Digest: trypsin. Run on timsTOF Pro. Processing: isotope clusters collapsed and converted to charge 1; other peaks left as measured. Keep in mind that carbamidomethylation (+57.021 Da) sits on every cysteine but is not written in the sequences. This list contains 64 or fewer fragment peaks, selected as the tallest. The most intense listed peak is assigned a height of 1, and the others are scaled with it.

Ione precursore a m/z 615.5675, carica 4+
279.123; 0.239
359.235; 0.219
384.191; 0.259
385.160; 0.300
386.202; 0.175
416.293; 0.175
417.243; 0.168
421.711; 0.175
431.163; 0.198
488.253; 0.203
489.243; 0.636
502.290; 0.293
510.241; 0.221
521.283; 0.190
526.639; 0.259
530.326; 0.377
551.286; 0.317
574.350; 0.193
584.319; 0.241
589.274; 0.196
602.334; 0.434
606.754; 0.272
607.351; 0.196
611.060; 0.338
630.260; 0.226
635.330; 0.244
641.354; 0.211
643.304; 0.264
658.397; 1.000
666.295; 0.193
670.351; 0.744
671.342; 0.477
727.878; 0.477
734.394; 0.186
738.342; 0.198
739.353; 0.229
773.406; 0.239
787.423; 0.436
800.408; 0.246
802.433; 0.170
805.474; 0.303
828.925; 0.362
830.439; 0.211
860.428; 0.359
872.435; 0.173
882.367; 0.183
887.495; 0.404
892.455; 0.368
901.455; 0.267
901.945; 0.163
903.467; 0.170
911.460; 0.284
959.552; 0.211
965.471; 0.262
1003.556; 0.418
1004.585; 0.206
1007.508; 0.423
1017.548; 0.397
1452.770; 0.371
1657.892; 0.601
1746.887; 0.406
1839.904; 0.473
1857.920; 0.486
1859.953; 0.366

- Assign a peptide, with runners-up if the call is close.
  KCTVIGGSGFLGQHMVEQLLER (0.99)

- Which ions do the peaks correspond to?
  m/z 417.243: y3+
m/z 421.711: b9-H2O++
m/z 489.243: b4+
m/z 530.326: y4+
m/z 584.319: b5-H2O+
m/z 602.334: b5+
m/z 611.060: precursor-H2O++++
m/z 641.354: b6-H2O+
m/z 658.397: y5+
m/z 670.351: y11++
m/z 787.423: y6+
m/z 800.408: y13++
m/z 828.925: y14++
m/z 860.428: b9+
m/z 872.435: y15++
m/z 892.455: y16-NH3++
m/z 901.455: b17++
m/z 965.471: b18++
m/z 1007.508: b10+
m/z 1017.548: y8+
m/z 1452.770: y12+
m/z 1839.904: y17-H2O+
m/z 1857.920: y17+

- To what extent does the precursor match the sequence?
  A theoretical m/z of 615.5688 puts the error at -2.1 ppm.

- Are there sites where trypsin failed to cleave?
  missed=1; after K1.